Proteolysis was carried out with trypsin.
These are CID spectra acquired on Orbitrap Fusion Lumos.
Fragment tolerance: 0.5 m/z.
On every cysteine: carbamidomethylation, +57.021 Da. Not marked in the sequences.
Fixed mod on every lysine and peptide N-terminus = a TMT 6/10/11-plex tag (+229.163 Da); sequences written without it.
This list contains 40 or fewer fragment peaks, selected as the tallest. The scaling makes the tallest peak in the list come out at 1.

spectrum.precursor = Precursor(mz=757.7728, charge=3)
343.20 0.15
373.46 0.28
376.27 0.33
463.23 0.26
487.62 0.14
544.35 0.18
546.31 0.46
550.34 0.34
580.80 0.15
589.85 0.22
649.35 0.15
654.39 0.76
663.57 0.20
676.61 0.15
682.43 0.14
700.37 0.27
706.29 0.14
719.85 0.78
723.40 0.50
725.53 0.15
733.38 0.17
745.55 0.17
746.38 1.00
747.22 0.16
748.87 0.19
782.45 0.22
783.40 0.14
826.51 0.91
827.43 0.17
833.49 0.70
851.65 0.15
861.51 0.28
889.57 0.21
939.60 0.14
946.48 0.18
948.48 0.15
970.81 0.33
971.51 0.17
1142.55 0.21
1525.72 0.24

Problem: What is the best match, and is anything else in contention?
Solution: LPGTVEPPASFLSPVSSK [99%]

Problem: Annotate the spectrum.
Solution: 343.20 [b1], 376.27 [y1], 463.23 [y2], 546.31 [b9++], 550.34 [y3], 580.80 [b10-H2O++], 589.85 [b10++], 649.35 [y4], 654.39 [b11-H2O++], 663.57 [b11++], 719.85 [b12++], 723.40 [y12++], 746.38 [y5], 747.22 [y5 M+1], 826.51 [b6], 827.43 [b6 M+1], 833.49 [y6], 861.51 [b15++], 939.60 [b17-H2O++], 946.48 [y7], 948.48 [b17++], 1525.72 [b13]

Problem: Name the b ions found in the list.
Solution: b1, b6, b9, b10, b11, b12, b13, b15 and b17.

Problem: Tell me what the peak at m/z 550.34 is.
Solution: m/z 550.34 corresponds to y3, i.e. the last 3 residues (SSK), charge 1+.